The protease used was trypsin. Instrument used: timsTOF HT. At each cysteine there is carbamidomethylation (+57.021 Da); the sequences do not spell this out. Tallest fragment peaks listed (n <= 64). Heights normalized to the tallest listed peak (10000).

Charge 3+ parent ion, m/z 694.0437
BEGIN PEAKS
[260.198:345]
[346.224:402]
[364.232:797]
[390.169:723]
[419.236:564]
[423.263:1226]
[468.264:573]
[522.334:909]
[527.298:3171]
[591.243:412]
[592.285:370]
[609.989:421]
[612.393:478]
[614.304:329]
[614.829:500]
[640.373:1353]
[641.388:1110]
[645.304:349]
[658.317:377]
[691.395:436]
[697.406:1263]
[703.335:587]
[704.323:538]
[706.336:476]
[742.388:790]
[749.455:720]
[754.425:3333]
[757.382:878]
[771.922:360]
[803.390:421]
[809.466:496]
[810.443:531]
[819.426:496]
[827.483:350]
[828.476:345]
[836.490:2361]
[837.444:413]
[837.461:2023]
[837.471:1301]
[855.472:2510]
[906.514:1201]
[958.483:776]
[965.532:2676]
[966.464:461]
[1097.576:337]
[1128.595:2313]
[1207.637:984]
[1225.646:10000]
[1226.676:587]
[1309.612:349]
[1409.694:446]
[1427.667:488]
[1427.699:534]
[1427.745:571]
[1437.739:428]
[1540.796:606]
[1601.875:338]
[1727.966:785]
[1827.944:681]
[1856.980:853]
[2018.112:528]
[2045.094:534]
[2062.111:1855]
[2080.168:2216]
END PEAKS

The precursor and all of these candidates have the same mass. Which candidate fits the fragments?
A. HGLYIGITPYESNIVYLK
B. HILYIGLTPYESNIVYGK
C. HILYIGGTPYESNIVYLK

Final answer: C, HILYIGGTPYESNIVYLK.

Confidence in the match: 99%
Ions assigned: 260.20 is y2, 423.26 is y3, 522.33 is y4, 749.46 is y6, 836.49 is y7, 965.53 is y8, 1128.60 is y9, 1225.65 is y10, 364.23 is b3, 527.30 is b4, 697.41 is b6, 754.43 is b7, 855.47 is b8, 1207.64 is y10-H2O, 346.22 is b3-H2O, 837.46 is b8-H2O, 419.24 is b8-H2O²⁺, 1097.58 is b10-H2O, 1427.70 is b13-H2O, 1540.80 is b14-H2O, 827.48 is a8, 390.17 is PYE internal, 591.24 is PYESN internal, 704.32 is PYESNI internal